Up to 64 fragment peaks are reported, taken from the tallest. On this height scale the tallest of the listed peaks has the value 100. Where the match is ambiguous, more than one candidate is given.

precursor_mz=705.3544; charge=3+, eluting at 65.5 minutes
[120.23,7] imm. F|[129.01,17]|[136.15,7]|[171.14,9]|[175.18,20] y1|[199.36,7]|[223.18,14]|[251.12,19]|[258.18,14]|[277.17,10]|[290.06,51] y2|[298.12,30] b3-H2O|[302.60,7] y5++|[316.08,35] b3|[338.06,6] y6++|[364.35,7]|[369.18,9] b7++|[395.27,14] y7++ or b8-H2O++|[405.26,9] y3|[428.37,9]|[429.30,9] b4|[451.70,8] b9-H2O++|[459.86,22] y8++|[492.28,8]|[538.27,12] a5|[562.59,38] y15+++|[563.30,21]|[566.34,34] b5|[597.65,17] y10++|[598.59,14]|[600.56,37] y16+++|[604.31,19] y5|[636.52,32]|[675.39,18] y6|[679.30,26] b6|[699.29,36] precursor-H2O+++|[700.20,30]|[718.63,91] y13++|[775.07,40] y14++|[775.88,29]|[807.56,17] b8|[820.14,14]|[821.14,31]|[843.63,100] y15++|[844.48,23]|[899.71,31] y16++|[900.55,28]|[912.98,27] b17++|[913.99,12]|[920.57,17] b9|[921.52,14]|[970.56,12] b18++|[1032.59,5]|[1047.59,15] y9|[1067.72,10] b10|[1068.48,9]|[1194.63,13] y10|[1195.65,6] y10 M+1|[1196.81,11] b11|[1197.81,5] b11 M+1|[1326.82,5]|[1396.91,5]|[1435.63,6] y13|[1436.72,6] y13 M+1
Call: DSIIHIGAIFEENAAKDDR, 99%
Mods: none
Chemical formula: C91H144N26O32
Cleavages seen: 14 of 18
Source protein: Glutamate receptor ionotropic, delta-1 (Grid1, Q61627)
Residues: 21-39
Neutral mass: 2113.041 Da
Stretches of unproven order: D1-I3, E12-N13, A15-K16

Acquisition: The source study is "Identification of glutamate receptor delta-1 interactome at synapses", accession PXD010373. Organism of origin: Mus musculus. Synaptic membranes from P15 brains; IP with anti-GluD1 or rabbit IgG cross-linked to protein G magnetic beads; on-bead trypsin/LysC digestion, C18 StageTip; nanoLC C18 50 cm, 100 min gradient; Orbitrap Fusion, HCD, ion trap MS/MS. Experimental condition: strain: Swiss; material: brain synaptic membrane fraction; time: postnatal day 15; extract: immunoprecipitation, on-bead tryptic digest. Proteolytic enzyme: trypsin. Recorded with HCD fragmentation (instrument: Orbitrap Fusion Lumos). The fragment scans are low resolution (about ±0.5 m/z).